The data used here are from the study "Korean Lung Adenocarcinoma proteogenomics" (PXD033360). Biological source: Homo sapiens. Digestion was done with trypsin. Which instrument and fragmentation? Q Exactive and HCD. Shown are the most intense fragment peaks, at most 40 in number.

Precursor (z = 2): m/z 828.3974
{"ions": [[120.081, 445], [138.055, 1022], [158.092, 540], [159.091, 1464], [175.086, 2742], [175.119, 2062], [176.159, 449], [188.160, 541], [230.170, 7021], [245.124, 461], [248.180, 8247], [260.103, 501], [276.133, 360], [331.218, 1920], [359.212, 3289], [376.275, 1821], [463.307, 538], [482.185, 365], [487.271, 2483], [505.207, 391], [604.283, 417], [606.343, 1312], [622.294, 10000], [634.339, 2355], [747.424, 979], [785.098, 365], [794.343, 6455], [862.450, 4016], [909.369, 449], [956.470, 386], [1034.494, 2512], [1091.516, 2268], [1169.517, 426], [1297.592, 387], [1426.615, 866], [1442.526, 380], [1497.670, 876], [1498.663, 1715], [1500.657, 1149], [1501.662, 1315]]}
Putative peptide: [+229.1629]-EQFLDGDGW[+15.9949]TSR
Match probability: 75%
Fragment ions: 175.119 -> y1, 622.294 -> y5, 794.343 -> y7, 909.369 -> y8, 1169.517 -> y10, 359.212 -> b1, 487.271 -> b2, 634.339 -> b3, 747.424 -> b4, 862.450 -> b5, 1034.494 -> b7, 1091.516 -> b8, 158.092 -> y1-NH3, 245.124 -> y2-NH3, 604.283 -> y5-H2O, 331.218 -> a1, 606.343 -> a3, 260.103 -> int(GW[+15.9949]), 276.133 -> int(QF), 120.081 -> immonium F, 159.091 -> immonium W, 230.170 -> intact tag